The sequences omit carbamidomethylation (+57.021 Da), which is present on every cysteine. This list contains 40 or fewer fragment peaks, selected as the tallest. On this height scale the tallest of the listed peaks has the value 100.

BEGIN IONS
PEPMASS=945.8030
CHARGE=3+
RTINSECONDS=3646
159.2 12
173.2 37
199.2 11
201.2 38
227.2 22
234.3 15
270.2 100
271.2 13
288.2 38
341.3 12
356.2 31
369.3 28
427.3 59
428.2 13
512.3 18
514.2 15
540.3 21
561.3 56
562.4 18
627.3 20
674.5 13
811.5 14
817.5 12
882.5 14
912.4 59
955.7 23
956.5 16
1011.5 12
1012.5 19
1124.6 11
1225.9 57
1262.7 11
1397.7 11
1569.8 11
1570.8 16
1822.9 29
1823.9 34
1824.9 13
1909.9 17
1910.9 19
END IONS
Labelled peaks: y(2) at 234.3; y(5) at 561.3; y(6) at 674.5; y(7) at 811.5; y(8) at 882.5; y(9) at 1011.5; y(10) at 1124.6; y(12) at 1397.7; y(14) at 1569.8; y(17) at 1822.9; y(17)++ at 912.4; y(18) at 1909.9; y(18)++ at 955.7; y(19)++ at 1012.5; y(23)+++ at 817.5; b(2) at 201.2; b(3) at 288.2; b(3)-H2O at 270.2; b(4)-H2O at 369.3; a(2) at 173.2; Imm-W at 159.2; y(5) isotope at 562.4; y(17) isotope at 1823.9; y(18) isotope at 1910.9
Ranked matches:
1. SLSVPEEAISPGVTASWIEAHLPDDSK 99%
Modified residues: none
Molecular formula: C125H195N31O44
Calculated mass: 2834.3974 Da
Bonds covered: 15 of 26
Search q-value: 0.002
Protein: Ubiquitin carboxyl-terminal hydrolase 8 (USP8, P40818)
Location: 218-244
Residues the ladder does not order: S1-L2, P5-A8, P11-V13, T14-A15, S16-W17, P23-D25, S26-K27

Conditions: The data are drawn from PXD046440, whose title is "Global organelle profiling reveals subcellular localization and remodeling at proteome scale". Organisms in this study: Homo sapiens and Human coronavirus OC43. Sample conditions: strain: HEK293; material: cells. Protein cleavage by trypsin. For these measurements the instrument was Orbitrap Fusion Lumos and fragmentation was done by HCD. Fragments were measured at unit resolution, so match them within 0.5 m/z.